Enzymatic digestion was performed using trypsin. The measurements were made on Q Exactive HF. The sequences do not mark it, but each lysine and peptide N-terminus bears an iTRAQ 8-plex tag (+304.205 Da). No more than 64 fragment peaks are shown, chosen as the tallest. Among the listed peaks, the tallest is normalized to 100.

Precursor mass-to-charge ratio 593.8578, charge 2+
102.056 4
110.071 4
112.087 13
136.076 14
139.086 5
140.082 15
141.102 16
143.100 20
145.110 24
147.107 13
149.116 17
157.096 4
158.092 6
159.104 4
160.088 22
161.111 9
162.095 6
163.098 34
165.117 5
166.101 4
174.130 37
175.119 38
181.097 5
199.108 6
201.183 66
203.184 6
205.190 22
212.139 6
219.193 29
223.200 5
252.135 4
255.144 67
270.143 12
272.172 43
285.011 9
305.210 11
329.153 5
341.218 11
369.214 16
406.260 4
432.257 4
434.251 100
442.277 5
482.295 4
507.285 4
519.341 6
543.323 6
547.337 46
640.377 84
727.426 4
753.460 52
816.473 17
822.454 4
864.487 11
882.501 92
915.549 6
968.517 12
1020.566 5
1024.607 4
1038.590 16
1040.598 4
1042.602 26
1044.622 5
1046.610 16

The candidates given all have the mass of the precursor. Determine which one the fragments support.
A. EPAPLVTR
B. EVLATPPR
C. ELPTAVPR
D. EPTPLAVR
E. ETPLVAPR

C: ELPTAVPR.

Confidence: 0.99
Assignments: 434.251 -> b(1), 640.377 -> y(6), 255.144 -> y(2)-NH3, 753.460 -> y(7), 547.337 -> b(2), 272.172 -> y(2), 175.119 -> y(1), 816.473 -> b(5), 369.214 -> internal PTAV, 112.087 -> imm. R-NH3, 270.143 -> internal PTA, 305.210 -> whole tag, 915.549 -> b(6), 519.341 -> a(2), 199.108 -> internal PT, 158.092 -> y(1)-NH3, 543.323 -> y(5), 181.097 -> internal PT-H2O, 442.277 -> y(4), 727.426 -> b(4)-H2O, 102.056 -> imm. E, 406.260 -> a(1), 252.135 -> internal PTA-H2O